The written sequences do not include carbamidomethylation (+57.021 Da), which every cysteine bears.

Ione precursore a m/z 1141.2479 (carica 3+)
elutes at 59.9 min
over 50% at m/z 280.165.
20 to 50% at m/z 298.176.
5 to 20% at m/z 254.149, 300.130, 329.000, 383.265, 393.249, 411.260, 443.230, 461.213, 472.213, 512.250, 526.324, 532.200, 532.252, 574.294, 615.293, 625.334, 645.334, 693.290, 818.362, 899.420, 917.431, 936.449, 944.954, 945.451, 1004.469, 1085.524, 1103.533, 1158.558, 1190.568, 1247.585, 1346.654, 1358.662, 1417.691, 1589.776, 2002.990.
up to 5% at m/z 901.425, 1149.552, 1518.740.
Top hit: TGNSGDKGTVSVSGVATANNALAGGGAFAISYPVTLP (90%)
Calculated monoisotopic mass: 3420.7161 Da; Bond coverage: 13 of 36
Interpreted peaks: 526.324: y5, 532.200: b6, 818.362: b9, 917.431: b10, 1004.469: b11, 1103.533: b12, 1190.568: b13, 1247.585: b14, 1346.654: b15, 1417.691: b16, 1518.740: b17, 1589.776: b18, 944.954: b21(2+), 411.260: y4-18, 899.420: b10-18, 1085.524: b12-18, 615.293: b14-18(2+), 936.449: b21-17(2+), 1149.552: b27-17(2+), 1358.662: b31-17(2+), 280.165: PVT-18 internal, 298.176: PVT internal, 300.130: ANN internal, 945.451: b21(2+) 13C

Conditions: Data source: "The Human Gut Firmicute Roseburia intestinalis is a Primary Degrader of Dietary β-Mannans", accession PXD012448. Source organism: Roseburia intestinalis L1-82. Mid-exponential cultures; bead-beating lysis, TCA precipitation, SDS-PAGE cut into five slices, in-gel tryptic digestion, C18 ZipTip desalting; nanoLC-MS/MS on Q Exactive; MaxQuant label-free quantification. Proteolytic enzyme: trypsin. MS instrument: Q Exactive | fragmentation: HCD.